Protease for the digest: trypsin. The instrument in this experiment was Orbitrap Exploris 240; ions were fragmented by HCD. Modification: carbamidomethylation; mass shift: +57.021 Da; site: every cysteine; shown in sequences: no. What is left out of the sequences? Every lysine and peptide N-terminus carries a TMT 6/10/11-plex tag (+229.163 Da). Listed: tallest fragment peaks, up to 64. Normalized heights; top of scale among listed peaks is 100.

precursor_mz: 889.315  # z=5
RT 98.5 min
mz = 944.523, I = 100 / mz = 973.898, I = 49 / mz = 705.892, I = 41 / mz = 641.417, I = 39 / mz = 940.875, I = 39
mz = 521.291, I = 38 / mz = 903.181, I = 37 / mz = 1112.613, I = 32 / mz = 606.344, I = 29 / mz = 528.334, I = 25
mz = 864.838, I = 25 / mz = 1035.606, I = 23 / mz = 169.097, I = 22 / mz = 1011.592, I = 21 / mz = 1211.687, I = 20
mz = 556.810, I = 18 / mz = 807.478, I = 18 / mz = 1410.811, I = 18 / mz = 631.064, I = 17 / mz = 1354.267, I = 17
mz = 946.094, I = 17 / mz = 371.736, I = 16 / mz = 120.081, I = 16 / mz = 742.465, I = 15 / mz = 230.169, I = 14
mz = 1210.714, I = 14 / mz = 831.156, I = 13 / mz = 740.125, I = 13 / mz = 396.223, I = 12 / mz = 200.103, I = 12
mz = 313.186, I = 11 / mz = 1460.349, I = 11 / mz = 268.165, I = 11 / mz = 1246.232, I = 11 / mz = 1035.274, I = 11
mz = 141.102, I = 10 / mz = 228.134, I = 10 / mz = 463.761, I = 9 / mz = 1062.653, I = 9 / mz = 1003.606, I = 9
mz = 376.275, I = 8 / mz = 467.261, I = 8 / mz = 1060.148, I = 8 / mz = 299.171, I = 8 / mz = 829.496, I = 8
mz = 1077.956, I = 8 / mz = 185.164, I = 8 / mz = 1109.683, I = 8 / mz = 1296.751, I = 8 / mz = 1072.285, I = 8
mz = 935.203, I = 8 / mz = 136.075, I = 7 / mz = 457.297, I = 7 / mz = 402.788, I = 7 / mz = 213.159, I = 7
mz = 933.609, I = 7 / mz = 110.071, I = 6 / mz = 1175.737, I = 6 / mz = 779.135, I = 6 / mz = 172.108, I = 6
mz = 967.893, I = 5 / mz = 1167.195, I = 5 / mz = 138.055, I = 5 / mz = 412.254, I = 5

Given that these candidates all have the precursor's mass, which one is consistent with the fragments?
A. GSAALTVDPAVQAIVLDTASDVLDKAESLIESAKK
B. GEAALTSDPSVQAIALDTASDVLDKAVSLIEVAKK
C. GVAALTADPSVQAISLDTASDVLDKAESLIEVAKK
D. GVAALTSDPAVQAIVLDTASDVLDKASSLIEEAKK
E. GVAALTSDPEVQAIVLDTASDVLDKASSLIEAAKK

Pick D, GVAALTSDPAVQAIVLDTASDVLDKASSLIEEAKK.

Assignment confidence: confident
Fragment matches: y1 376.275 | y3^2 402.788 | y4 933.609 | y5 1062.653 | y6 1175.737 | y11^2 946.094 | y11^3 631.064 | y12^2 1003.606 | y13^2 1060.148 | y14^2 1109.683 | y14^3 740.125 | y15^2 1167.195 | y16^2 1210.714 | y16^3 807.478 | y17^2 1246.232 | y17^3 831.156 | y18^2 1296.751 | y18^3 864.838 | y19^2 1354.267 | y19^3 903.181 | y20^2 1410.811 | y20^3 940.875 | y21^2 1460.349 | y21^3 973.898 | y22^3 1011.592 | y23^3 1035.274 | y24^3 1077.956 | b3 457.297 | b4 528.334 | b5 641.417 | b6 742.465 | b7 829.496 | b8 944.523 | b10 1112.613 | b11 1211.687 | int PA-CO 141.102 | int PA 169.097 | int QA-CO 172.108 | int IV-CO 185.164 | int QA 200.103 | int IV 213.159 | int VQ 228.134 | int PAV 268.165 | int AVQ 299.171 | int QAI 313.186 | int PAVQ 396.223 | int VQAI 412.254 | int PAVQA 467.261 | intact tag 230.169 | y23^3 13C 1035.606